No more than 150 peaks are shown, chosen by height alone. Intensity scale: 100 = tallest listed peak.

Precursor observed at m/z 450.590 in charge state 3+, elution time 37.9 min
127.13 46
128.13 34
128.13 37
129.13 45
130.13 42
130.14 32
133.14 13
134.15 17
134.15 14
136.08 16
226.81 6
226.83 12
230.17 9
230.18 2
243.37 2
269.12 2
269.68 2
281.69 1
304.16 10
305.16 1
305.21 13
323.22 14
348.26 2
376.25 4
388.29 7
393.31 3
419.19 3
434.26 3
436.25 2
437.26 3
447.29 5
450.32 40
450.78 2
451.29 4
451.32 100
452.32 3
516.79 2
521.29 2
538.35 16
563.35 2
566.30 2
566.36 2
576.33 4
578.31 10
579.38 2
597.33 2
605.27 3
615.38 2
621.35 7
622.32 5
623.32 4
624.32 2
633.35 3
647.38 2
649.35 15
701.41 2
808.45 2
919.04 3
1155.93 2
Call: (+304.21)-ESGAYSK(+304.21) (90%)
Mods: a TMTpro tag on the N-terminus and a TMTpro tag on K7 | Monoisotopic mass: 1348.7484 Da | Explained intensity: 57% | Protein match: Ubiquinone/menaquinone biosynthesis C-methyltransferase UbiE (ubiE, Q6MHQ3) | Species: Bdellovibrio bacteriovorus | Order not shown by the fragments: S6-K7
Peaks accounted for:
| m/z | ion |
|---|---|
| 538.35 | y2 |
| 269.68 | y2++ |
| 701.41 | y3 |
| 434.26 | b1 |
| 521.29 | b2 |
| 578.31 | b3 |
| 649.35 | b4 |
| 621.35 | a4 |
| 136.08 | immonium Y |
| 305.21 | cleaved tag |
| 127.13 | reporter ion |
| 128.13 | reporter ion |
| 128.13 | reporter ion |
| 129.13 | reporter ion |
| 130.13 | reporter ion |
| 130.14 | reporter ion |
| 133.14 | reporter ion |
| 134.15 | reporter ion |
| 134.15 | reporter ion |

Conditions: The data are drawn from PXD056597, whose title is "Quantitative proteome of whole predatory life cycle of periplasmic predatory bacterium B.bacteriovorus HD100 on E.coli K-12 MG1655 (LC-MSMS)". The sample comes from Bdellovibrio bacteriovorus HD100. Sample details: strain: HD100 and K-12 MG1655; material: cell pellet; genotype: wild type; medium: Ca/HEPES buffer. Protein cleavage by trypsin. Data were collected on Orbitrap Fusion Lumos.